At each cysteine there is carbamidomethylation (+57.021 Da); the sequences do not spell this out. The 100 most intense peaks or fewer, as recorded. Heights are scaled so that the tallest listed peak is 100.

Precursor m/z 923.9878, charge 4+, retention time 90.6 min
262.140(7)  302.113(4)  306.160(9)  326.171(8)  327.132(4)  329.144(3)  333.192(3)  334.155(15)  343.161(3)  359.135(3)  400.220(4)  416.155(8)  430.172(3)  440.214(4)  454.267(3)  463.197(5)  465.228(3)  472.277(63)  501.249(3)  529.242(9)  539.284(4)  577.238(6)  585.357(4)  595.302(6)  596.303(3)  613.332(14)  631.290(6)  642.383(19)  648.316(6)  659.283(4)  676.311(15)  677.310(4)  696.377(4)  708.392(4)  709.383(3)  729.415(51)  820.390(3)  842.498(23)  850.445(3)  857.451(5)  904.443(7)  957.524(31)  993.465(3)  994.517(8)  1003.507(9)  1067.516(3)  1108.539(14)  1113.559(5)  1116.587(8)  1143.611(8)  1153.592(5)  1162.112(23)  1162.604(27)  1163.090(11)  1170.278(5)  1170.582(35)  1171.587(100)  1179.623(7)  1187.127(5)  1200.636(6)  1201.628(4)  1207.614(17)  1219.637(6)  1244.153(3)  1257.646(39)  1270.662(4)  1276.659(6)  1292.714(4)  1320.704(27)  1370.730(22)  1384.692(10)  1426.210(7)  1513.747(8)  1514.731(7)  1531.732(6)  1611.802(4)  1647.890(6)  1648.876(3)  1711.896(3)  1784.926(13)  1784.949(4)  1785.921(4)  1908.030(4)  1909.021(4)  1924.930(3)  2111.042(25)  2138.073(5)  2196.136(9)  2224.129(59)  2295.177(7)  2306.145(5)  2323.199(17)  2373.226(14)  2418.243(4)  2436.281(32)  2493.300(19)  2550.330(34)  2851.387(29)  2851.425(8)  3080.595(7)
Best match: GKDVNVPFHNVLPMVHPNDLVIGGWDISGLPLDK
Certainty: 0.99
Elemental formula: C169H262N44O47S
Calculated monoisotopic mass: 3691.9185 Da
Backbone bonds with an ion: 22 of 33
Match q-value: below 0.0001
Neutral mass: 3691.922 Da
Order not shown by the fragments: G1-V4, N5-V6, P7-F8, M14-H16, P17-D19, P31-L32, D33-K34
Fragment ions: 262.140 (y2 +DK), 472.277 (y4 +PL), 585.357 (y5 +L), 642.383 (y6 +G), 729.415 (y7 +S), 842.498 (y8 +I), 957.524 (y9 +D), 1143.611 (y10 +W), 1200.636 (y11 +G), 1257.646 (y12 +G), 1370.730 (y13 +I), 2373.226 (y22), 1187.127 (y22^2), 3080.595 (y28), 400.220 (b4), 613.332 (b6 +NV), 857.451 (b8 +PF), 994.517 (b9 +H), 1108.539 (b10 +N), 1207.614 (b11 +V), 1320.704 (b12 +L), 709.383 (b13^2 +P), 1784.926 (b16 +MVH), 2111.042 (b19 +PND), 2224.129 (b20 +L), 2323.199 (b21 +V), 1162.112 (b21^2), 2436.281 (b22 +I), 2493.300 (b23 +G), 2550.330 (b24 +G), 2851.425 (b26 +WD), 1426.210 (b26^2), 454.267 (y4-H2O), 595.302 (b11-H2O^2), 2306.145 (b21-NH3), 1153.592 (b21-NH3^2), 2418.243 (b22-H2O), 1179.623 (a11), 1292.714 (a12), 2196.136 (a20), 302.113 (internal-WD), 326.171 (internal-PLD), 327.132 (internal-PND), 329.144 (internal-DVN), 343.161 (internal-NDL), 359.135 (internal-GWD), 416.155 (internal-GGWD), 440.214 (internal-PNDL), 465.228 (internal-PMVH), 539.284 (internal-PNDLV), 1162.604 (b21^2 iso1), 1785.921 (b16 iso1)

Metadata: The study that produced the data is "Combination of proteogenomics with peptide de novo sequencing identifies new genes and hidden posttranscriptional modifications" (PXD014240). Taxonomy: Sordaria macrospora. The sample: strain: R19027 (wild type); genotype: wild type; genome: PRJNA391581; material: mycelium; time: 7 days; medium: BMM liquid medium; method: trypsin digestion, pH 8. Enzyme: trypsin.